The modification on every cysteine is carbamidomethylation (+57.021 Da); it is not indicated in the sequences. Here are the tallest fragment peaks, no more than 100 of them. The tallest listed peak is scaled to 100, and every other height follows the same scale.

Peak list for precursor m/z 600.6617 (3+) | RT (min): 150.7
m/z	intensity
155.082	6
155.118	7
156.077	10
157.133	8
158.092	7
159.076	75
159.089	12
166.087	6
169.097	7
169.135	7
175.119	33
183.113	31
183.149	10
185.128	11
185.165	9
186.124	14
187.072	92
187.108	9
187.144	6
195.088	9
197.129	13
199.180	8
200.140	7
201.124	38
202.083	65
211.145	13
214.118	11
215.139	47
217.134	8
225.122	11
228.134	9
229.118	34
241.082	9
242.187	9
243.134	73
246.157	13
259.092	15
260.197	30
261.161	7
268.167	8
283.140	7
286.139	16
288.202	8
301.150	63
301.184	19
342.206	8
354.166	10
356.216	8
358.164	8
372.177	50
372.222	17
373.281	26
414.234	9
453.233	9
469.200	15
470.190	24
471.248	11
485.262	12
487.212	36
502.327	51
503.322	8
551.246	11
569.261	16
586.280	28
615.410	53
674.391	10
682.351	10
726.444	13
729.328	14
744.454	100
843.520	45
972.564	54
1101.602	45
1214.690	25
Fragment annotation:
y2 260.197
y3 373.281
y3++ 187.144
y4 502.327
y5 615.410
y6 744.454
y7 843.520
y8 972.564
y9 1101.602
y10 1214.690
b2 187.072
b3 286.139
b5 487.212
b6 586.280
y2-H2O 242.187
y6-H2O 726.444
b5-H2O 469.200
b5-NH3 470.190
b6-NH3 569.261
b7-NH3 682.351
a2 159.076
VS-H2O internal 169.097
NV-CO internal 186.124
VS internal 187.108
EV-CO internal 201.124
SN internal 202.083
NV internal 214.118
LE-CO internal 215.139
LE-H2O internal 225.122
EV internal 229.118
EE-H2O internal 241.082
LE internal 243.134
EE internal 259.092
VSN-H2O internal 283.140
VSN internal 301.150
VLE internal 342.206
LEE-H2O internal 354.166
IEI internal 356.216
EEV internal 358.164
LEE internal 372.177
SNVL internal 414.234
VLEE internal 471.248
EIEI internal 485.262
Match: GEVSNVLEEVEIEIIK (99%)
Mods: none; Monoisotopic mass: 1798.9564 Da; Precursor error: +3.8 ppm; Intensity explained: 79%; Source protein: V-type proton ATPase subunit (VAT3, B8CC80)

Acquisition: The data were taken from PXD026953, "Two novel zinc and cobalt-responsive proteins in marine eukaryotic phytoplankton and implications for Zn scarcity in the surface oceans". Sample details: organism: Thalassiosira pseudonana; strain: CCMP1335; material: whole cells; treatment: cobalt added (no zinc); time: log phase; medium: EDTA-buffered trace metal seawater medium. The enzyme used for digestion was trypsin. Mass spectrometer used: Q Exactive.